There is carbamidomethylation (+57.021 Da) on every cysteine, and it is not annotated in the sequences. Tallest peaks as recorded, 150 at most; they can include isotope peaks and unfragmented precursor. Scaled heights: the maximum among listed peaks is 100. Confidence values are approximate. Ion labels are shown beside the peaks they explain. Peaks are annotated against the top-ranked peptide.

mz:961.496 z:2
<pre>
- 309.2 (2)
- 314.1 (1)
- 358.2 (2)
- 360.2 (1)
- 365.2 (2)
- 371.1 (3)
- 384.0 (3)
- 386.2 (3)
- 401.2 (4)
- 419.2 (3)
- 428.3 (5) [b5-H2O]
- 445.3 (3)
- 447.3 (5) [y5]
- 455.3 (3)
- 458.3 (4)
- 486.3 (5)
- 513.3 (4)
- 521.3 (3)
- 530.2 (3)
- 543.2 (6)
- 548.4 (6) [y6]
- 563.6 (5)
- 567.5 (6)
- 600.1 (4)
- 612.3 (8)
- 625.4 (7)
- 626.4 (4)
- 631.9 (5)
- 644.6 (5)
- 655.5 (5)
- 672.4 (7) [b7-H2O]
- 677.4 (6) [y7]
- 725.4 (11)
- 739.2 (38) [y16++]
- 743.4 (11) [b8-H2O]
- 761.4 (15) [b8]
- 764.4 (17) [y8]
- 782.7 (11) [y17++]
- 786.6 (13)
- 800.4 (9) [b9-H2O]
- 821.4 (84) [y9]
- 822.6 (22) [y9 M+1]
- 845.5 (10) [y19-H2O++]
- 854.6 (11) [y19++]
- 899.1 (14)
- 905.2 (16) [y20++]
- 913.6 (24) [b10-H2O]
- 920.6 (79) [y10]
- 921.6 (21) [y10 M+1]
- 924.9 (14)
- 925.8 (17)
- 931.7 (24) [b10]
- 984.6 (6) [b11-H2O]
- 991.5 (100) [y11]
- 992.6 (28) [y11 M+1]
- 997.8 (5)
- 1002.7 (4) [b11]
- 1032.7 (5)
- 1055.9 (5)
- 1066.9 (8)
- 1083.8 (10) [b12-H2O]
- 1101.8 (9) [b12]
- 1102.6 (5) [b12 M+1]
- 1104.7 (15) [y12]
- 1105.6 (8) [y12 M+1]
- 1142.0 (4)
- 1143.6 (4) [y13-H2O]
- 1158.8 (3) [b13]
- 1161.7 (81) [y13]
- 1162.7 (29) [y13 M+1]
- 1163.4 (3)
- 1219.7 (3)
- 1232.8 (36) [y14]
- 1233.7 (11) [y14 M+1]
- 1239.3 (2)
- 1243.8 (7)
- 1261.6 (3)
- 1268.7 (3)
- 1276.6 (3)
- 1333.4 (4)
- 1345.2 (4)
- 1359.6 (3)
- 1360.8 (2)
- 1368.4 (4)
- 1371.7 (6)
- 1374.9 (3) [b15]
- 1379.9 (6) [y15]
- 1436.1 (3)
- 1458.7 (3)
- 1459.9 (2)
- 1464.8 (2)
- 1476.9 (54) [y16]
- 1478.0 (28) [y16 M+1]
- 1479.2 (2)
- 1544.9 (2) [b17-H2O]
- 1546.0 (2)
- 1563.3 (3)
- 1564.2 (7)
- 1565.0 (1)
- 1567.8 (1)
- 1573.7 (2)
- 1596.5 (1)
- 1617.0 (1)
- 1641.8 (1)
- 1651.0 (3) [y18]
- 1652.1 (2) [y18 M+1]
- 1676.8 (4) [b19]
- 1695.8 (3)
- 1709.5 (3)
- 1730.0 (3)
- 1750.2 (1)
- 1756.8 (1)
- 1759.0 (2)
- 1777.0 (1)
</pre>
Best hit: ITGSSPFAGIAVGSETSGGVK - firm
Modified residues: none
Matched intensity: 75%
Cleavages seen: 17 of 20
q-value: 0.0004
Neutral mass: 1920.977 Da
Order taken from the database: S17-G19, V20-K21

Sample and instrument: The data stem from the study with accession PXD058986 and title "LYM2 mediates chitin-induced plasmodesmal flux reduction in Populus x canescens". This one is from Populus tremula x Populus alba. The sample: strain: INRA 717-1B4; material: leaf; extract: chitin bead affinity pull-down, SDS-PAGE gel slice in-gel tryptic digest. The proteins underwent trypsin digestion. What were the spectra measured on? LTQ Orbitrap Velos. Fragment m/z values are accurate only to about 0.5.